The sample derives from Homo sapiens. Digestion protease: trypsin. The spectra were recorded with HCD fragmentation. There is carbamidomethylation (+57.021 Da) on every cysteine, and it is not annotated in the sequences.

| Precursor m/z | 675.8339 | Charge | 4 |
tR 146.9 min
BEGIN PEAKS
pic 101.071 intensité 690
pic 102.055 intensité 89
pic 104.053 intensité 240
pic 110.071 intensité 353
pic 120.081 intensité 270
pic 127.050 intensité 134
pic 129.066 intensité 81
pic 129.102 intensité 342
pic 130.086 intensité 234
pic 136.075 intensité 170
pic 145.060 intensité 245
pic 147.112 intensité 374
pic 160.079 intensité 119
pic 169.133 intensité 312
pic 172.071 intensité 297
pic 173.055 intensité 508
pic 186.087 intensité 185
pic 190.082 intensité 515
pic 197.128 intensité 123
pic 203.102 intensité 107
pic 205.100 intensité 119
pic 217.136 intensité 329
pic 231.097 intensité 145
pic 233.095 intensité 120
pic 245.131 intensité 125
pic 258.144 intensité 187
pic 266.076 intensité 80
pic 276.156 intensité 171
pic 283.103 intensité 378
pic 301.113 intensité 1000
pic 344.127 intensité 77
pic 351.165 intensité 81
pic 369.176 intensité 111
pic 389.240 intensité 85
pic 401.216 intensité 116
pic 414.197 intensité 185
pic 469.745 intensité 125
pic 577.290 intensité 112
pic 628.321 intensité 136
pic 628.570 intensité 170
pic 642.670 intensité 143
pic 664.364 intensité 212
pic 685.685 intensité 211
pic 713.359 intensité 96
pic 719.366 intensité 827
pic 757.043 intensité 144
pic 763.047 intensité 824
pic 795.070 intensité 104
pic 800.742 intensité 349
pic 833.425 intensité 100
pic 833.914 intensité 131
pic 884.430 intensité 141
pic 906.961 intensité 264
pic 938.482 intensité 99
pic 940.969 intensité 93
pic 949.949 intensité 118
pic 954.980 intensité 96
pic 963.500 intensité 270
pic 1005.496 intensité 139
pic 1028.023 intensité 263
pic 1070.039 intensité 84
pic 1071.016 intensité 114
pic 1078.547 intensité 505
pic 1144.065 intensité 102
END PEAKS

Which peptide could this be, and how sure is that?
- DGQLMTELFNRLESQHHFQIEK - almost certain

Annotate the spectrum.
101.071 = Q immonium, 102.055 = E immonium, 104.053 = M immonium, 110.071 = H immonium, 120.081 = F immonium, 129.102 = y1-18, 130.086 = y1-17, 145.060 = a2, 147.112 = y1, 173.055 = b2, 186.087 = internal-GQ, 203.102 = internal-TE-28, 205.100 = internal-MT-28, 217.136 = internal-LM-28, 231.097 = internal-TE, 233.095 = internal-MT, 245.131 = internal-LM, 258.144 = y2-18, 276.156 = y2, 283.103 = b3-18, 301.113 = b3, 389.240 = y3, 401.216 = y6^2, 414.197 = b4, 469.745 = y7^2, 577.290 = y9^2, 642.670 = y15^3, 664.364 = y5, 685.685 = y16^3, 719.366 = y17^3, 763.047 = y18^3, 800.742 = y19^3, 833.425 = y13^2, 906.961 = y14^2, 938.482 = y7, 954.980 = y15-17^2, 963.500 = y15^2, 1028.023 = y16^2, 1070.039 = y17-17^2, 1078.547 = y17^2, 1144.065 = y18^2

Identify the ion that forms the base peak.
m/z 301.113, ion b3, the first 3 residues (DGQ), charge 1+.

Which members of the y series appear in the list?
y1, y2, y3, y5, y6, y7, y9, y13, y14, y15, y16, y17, y18 and y19.